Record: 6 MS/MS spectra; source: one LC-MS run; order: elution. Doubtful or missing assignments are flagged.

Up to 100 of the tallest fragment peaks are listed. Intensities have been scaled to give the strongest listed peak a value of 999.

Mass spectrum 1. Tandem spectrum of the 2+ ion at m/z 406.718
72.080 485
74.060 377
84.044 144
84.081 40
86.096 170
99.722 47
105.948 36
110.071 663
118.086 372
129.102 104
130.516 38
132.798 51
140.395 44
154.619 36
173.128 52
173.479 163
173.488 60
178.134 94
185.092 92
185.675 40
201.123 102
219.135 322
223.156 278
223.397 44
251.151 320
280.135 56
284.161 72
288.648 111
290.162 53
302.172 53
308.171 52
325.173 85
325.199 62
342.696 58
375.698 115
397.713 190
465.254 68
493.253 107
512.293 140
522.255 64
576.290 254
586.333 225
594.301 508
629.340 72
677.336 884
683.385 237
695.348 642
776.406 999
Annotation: 118.086 y1 +V, 219.135 y2 +T, 251.151 b2 +HL, 308.171 b3 +G, 493.253 b5 +QG, 594.301 b6 +T, 695.348 b7 +T, 201.123 y2-H2O, 302.172 y3-H2O, 290.162 b3-H2O, 576.290 b6-H2O, 288.648 b6-H2O++, 677.336 b7-H2O, 223.156 a2, 465.254 a5, 397.713 precursor-H2O++, 72.080 imm(V), 74.060 imm(T), 84.044 imm(Q-NH3), 86.096 imm(L/I), 110.071 imm(H)
Plausible peptides:
- HLGQGTTV (0.85)
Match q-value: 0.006

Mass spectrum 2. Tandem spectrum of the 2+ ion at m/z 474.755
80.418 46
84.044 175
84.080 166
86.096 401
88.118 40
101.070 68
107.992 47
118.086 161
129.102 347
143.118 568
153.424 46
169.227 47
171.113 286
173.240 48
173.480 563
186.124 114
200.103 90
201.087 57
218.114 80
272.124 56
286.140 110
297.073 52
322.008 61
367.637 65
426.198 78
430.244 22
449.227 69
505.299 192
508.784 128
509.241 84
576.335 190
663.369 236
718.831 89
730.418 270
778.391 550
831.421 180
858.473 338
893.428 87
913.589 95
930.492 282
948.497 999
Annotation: 118.086 y1 +V, 505.299 y5, 576.335 y6 +A, 663.369 y7 +S, 778.391 y8 +D, 171.113 b2 +GL, 286.140 b3 +D, 831.421 b9, 426.198 b5-H2O, 143.118 a2, 948.497 precursor, 84.080 imm(K-NH3), 86.096 imm(L/I)
Plausible peptides:
- GLDSAGKTTV (0.95)
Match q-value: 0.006

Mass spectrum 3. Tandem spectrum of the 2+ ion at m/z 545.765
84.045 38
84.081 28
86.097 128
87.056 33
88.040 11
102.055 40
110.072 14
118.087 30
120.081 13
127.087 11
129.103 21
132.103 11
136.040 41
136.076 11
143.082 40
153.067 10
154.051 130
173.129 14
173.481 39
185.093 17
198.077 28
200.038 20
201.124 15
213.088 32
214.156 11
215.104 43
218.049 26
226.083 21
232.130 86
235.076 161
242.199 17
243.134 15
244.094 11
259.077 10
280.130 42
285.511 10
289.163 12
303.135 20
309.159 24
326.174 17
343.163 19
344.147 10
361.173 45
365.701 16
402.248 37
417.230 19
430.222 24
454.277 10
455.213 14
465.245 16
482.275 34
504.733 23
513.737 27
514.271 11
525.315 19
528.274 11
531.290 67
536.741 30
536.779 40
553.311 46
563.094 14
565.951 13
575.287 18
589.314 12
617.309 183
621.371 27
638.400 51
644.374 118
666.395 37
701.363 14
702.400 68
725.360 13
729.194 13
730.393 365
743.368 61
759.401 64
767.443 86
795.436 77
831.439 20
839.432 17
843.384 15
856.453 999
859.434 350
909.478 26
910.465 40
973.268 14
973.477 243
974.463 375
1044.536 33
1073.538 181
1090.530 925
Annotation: 132.103 y1 +L, 402.248 y3 +NR, 531.290 y4 +E, 644.374 y5 +L, 759.401 y6 +D, 856.453 y7 +P, 235.076 b2 +SM(+15.99), 839.432 y7-NH3, 1090.530 precursor, 326.174 int. PDL, 455.213 int. PDLE, 725.360 int. PDLENR, 84.045 imm(E-H2O), 86.097 imm(L/I), 87.056 imm(N), 88.040 imm(D), 102.055 imm(E)
Plausible peptides:
- SM(+15.99)PDLENRL (0.95)
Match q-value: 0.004

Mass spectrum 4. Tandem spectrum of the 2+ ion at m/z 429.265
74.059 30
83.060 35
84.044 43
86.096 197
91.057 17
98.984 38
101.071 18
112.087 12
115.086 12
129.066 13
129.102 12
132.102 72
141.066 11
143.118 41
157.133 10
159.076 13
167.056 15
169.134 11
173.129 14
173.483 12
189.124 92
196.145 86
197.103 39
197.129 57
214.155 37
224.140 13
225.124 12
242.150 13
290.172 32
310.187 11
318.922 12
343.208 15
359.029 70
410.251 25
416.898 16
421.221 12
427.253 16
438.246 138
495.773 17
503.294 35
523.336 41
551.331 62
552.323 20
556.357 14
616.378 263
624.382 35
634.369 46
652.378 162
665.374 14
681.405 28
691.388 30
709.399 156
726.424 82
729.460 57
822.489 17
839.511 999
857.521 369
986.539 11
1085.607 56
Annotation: 132.102 y1 +L, 189.124 y2 +G, 290.172 y3 +T, 616.378 y6 +GRI, 729.460 y7 +L, 242.150 b2 +QL, 726.424 b7, 224.140 b2-H2O, 225.124 b2-NH3, 438.246 b4-NH3, 551.331 b5-NH3, 652.378 b6-NH3, 709.399 b7-NH3, 101.071 a1, 214.155 a2, 857.521 precursor, 74.059 imm(T), 84.044 imm(Q-NH3), 86.096 imm(L/I), 112.087 imm(R-NH3)
Plausible peptides:
- QLGRITGL (0.90)
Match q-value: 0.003

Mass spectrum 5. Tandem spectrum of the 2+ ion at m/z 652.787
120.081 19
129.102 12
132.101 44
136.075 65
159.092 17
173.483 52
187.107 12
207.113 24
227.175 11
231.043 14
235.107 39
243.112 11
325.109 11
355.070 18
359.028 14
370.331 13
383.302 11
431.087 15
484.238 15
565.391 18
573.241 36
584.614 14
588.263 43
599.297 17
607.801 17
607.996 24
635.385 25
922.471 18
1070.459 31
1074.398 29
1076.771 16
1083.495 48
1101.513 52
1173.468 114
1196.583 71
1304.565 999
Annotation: nothing assigned
Plausible peptides: not identified

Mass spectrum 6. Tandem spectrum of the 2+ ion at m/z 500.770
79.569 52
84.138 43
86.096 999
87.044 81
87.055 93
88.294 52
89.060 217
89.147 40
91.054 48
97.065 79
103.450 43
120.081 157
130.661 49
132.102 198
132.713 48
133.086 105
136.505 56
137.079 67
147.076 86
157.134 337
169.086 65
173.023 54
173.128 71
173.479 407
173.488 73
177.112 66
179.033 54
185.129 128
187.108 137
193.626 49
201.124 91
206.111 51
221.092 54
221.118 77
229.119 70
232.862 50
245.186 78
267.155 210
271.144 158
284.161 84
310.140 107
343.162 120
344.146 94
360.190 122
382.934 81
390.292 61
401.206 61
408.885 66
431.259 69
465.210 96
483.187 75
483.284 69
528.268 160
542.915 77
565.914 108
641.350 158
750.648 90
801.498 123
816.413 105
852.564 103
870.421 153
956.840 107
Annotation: nothing assigned
Plausible peptides: none found

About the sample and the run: Sample organism: Homo sapiens. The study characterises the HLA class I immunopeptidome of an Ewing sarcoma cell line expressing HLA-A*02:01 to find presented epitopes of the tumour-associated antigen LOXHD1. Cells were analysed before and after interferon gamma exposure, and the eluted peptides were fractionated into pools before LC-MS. Sample conditions: run type: fraction series; strain: SK-N-MC expressing HLA-A*02:01; material: cells; health: Ewing sarcoma; treatment: untreated; extract: HLA class I peptides (bb7.2 immunoprecipitation); fraction: 10. The peptides under study were measured in the absence of a protease digestion step. The spectra were recorded on Orbitrap Fusion.